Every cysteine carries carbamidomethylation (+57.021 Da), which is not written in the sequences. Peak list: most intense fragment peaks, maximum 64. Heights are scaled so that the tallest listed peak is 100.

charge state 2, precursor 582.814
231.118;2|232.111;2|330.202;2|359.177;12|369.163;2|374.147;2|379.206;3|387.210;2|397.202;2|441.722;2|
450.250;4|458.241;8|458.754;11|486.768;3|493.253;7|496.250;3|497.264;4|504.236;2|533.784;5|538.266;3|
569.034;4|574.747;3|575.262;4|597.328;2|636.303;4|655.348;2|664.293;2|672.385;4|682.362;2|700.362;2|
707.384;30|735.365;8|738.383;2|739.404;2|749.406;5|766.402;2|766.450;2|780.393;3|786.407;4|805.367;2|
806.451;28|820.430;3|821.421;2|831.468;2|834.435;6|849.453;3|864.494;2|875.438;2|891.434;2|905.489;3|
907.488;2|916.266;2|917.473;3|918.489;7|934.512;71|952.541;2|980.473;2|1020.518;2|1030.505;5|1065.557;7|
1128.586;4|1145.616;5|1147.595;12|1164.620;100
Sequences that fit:
1) VMQVK(hib)NFGR (0.90)
Modified residues: hydroxyisobutyrylation on K5; Calculated monoisotopic mass: 1163.6121 Da; Backbone bonds with an ion: 6 of 8; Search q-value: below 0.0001; Measured neutral mass: 1163.613 Da; Stretches of unproven order: F7-R9
Matched peaks: 231.118 -> b2; 359.177 -> b3; 379.206 -> y3; 458.241 -> b4; 493.253 -> y4; 655.348 -> b5-NH3; 672.385 -> b5; 707.384 -> y5; 786.407 -> b6; 806.451 -> y6; 917.473 -> y7-NH3; 934.512 -> y7; 1065.557 -> y8; 1164.620 -> p

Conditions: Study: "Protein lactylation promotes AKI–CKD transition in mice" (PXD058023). Species sampled: Mus musculus. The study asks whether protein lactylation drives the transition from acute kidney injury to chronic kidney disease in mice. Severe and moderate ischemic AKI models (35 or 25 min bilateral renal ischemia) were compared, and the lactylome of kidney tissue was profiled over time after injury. Proteolysis: trypsin. Acquisition was done on timsTOF Pro. Charge deconvolution was applied to those fragments whose charge was readable.